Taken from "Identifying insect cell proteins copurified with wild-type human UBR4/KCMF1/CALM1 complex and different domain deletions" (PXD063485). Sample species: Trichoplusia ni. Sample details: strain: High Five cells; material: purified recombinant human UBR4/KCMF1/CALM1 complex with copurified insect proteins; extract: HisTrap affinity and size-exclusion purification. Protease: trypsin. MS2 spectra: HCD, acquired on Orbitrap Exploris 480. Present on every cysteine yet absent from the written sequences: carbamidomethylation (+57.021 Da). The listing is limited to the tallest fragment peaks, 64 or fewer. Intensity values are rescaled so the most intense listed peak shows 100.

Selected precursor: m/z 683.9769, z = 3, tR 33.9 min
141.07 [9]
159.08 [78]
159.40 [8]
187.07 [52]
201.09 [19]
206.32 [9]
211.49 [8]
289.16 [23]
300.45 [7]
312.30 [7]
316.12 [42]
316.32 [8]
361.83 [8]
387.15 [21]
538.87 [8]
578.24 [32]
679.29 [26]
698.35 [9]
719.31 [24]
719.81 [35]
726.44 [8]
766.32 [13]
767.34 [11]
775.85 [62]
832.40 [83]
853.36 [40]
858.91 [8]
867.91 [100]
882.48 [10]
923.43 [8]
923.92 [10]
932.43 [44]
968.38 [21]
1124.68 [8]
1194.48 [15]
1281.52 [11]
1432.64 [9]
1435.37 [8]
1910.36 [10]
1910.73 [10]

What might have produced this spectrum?
DAEALLRSPEDSSTCEGGR
Confidence: near certain
Other candidates: none close

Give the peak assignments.
867.91 = y16^2+; 832.40 = y15^2+; 159.08 = a2; 775.85 = y14^2+; 187.07 = b2; 932.43 = y17^2+; 316.12 = b3; 853.36 = y8; 719.81 = y13^2+ iso1; 578.24 = y5; 679.29 = y6; 719.31 = y13^2+; 289.16 = y3; 387.15 = b4; 968.38 = y9; 201.09 = int. AE; 1194.48 = y11; 766.32 = y7; 767.34 = y14-NH3^2+; 1281.52 = y12; 923.92 = y17-NH3^2+; 858.91 = y16-H2O^2+; 923.43 = y17-H2O^2+

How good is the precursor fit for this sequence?
Compared with the calculated m/z (683.9762), the error amounts to +1.0 ppm.

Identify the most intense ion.
That peak, m/z 867.91, is y16^2+: the last 16 residues (ALLRSPEDSSTCEGGR), charge 2+.

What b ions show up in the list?
b2, b3 and b4.

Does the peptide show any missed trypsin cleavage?
missed=1; after R7.